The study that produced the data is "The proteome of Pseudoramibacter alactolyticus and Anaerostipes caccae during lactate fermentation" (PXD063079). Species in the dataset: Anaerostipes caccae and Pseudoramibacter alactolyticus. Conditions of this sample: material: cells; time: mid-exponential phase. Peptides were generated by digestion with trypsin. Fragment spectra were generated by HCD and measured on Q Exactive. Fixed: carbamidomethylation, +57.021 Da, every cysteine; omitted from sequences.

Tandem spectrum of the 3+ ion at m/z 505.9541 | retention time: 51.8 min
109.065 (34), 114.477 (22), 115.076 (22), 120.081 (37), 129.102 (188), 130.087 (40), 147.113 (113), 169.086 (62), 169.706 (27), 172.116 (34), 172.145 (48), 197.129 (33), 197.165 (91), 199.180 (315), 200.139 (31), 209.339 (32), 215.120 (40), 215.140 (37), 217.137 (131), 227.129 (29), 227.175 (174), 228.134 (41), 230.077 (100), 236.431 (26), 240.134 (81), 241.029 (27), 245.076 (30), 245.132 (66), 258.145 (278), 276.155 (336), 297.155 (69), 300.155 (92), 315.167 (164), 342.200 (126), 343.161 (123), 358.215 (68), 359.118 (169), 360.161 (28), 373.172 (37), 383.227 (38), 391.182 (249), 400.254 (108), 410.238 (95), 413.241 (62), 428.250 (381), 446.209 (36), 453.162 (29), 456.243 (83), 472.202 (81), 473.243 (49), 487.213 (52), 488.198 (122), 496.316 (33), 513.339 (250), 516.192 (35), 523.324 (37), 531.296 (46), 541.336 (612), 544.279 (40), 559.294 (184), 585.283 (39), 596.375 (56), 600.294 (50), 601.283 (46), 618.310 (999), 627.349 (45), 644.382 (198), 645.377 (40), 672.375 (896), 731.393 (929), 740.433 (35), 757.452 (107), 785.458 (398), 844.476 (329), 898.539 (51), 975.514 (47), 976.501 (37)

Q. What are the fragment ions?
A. 147.113 is y(1)+ +K | 276.155 is y(2)+ +E | 391.182 is y(3)+ +D | 618.310 is y(5)+ +IN | 731.393 is y(6)+ +L | 844.476 is y(7)+ +I | 975.514 is y(8)+ +M | 200.139 is b(2)+ +KA | 315.167 is b(3)+ +D | 428.250 is b(4)+ +I | 541.336 is b(5)+ +I | 672.375 is b(6)+ +M | 785.458 is b(7)+ +I | 898.539 is b(8)+ +L | 129.102 is y(1)-H2O+ | 130.087 is y(1)-NH3+ | 258.145 is y(2)-H2O+ | 373.172 is y(3)-H2O+ | 487.213 is y(4)-H2O+ | 488.198 is y(4)-NH3+ | 600.294 is y(5)-H2O+ | 601.283 is y(5)-NH3+ | 297.155 is b(3)-H2O+ | 410.238 is b(4)-H2O+ | 523.324 is b(5)-H2O+ | 172.145 is a(2)+ | 400.254 is a(4)+ | 513.339 is a(5)+ | 644.382 is a(6)+ | 199.180 is internal II-CO | 217.137 is internal IM-CO | 227.175 is internal II | 228.134 is internal IN | 230.077 is internal ND | 245.076 is internal DE | 245.132 is internal IM | 300.155 is internal ADI | 342.200 is internal DII | 343.161 is internal IND | 358.215 is internal IIM | 359.118 is internal NDE | 413.241 is internal ADII | 456.243 is internal LIND | 472.202 is internal INDE | 473.243 is internal DIIM

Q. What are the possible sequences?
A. KADIIMILINDEK, probability 99%

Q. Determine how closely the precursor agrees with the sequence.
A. The calculated value is m/z 505.9532, and the resulting error is +1.7 ppm.

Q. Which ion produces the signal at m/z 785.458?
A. Peak m/z 785.458 -> b(7)+: the first 7 residues (KADIIMI), charge 1+.

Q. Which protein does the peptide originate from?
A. Ketol-acid reductoisomerase (NADP(+)) (ilvC, B0MCX7, Anaerostipes caccae), residues 78 to 90.